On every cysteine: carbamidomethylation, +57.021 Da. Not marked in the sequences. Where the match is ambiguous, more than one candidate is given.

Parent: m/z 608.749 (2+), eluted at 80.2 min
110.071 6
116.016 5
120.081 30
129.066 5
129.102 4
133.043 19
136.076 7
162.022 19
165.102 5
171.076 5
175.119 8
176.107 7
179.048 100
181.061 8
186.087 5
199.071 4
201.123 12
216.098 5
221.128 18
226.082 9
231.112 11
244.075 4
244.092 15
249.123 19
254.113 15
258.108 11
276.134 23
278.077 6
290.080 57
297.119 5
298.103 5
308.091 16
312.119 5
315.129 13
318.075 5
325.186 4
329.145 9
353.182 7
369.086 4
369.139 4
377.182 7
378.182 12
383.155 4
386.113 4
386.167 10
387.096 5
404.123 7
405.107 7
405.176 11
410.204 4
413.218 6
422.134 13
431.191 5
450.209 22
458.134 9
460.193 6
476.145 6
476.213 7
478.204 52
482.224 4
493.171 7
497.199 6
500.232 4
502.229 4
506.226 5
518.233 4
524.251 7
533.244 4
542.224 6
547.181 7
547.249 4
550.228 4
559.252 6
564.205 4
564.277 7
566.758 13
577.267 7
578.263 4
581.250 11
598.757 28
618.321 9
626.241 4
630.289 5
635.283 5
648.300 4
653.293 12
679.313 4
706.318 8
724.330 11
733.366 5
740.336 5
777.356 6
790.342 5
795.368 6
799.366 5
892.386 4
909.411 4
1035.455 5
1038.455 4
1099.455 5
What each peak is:
* 179.048 = y1+
* 290.080 = y2-H2O+
* 120.081 = immonium F
* 249.123 = b2+
* 133.043 = immonium C(cam)
* 221.128 = a2+
* 308.091 = y2+
* 315.129 = int(ANE)
* 422.134 = y3+
* 653.293 = b5+
* 378.182 = b3-H2O+
* 405.176 = int(FQE)
* 231.112 = b2-H2O+
* 724.330 = b6+
* 386.167 = int(EAAN)
* 329.145 = int(QEA)
* 706.318 = b6-H2O+
* 524.251 = b4+
* 493.171 = y4+
* 377.182 = int(TFQ)
* 404.123 = y3-H2O+
* 405.107 = y3-NH3+
* 547.181 = y5-NH3+
* 476.213 = int(FQEA)
* 476.145 = y4-NH3+
* 795.368 = b7+
* 777.356 = b7-H2O+
* 297.119 = int(ANE-H2O)
* 506.226 = int(TFQE)
* 635.283 = b5-H2O+
* 1038.455 = b9+
* 892.386 = b8-NH3+
* 564.205 = y5+
* 909.411 = b8+
Top hit: FTFQEAANEC, confident
Bonds covered: 7 of 9
Source protein: Aggrecan core protein (ACAN, P16112)
Location: 264-273
Precursor neutral mass: 1215.483 Da
Residues whose order the peaks leave open: F1-T2, F3-Q4

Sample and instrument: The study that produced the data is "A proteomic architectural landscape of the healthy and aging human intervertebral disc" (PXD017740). The sample material stems from Homo sapiens. Digestion was done with trypsin. MS instrument: Orbitrap Fusion Lumos | fragmentation: HCD.